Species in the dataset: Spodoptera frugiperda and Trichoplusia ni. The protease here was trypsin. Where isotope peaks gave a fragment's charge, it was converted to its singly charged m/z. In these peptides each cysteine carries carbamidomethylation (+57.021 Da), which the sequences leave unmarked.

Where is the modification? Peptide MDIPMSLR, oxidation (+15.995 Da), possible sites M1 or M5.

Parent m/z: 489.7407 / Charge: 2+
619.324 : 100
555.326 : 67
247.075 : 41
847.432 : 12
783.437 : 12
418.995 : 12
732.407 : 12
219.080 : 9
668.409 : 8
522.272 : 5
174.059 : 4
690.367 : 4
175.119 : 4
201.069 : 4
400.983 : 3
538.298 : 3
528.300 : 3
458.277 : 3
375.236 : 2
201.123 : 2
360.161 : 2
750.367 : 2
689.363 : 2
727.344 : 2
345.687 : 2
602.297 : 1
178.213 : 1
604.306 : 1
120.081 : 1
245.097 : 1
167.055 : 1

The signal assigned to b2 at 247.075, y5 at 619.324 and y7 at 847.432 is compatible with M5 and not with M1. So it is M5: MDIPM[+15.9949]SLR.

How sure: confident
Marked peaks:
619.324: y5
555.326: y5-CH4SO
247.075: b2
847.432: y7
783.437: y7-CH4SO
732.407: y6
219.080: a2
668.409: y6-CH4SO
522.272: y4
175.119: y1
375.236: y3
201.123: int. SL
360.161: b3
602.297: y5-NH3
245.097: int. PM[+15.9949]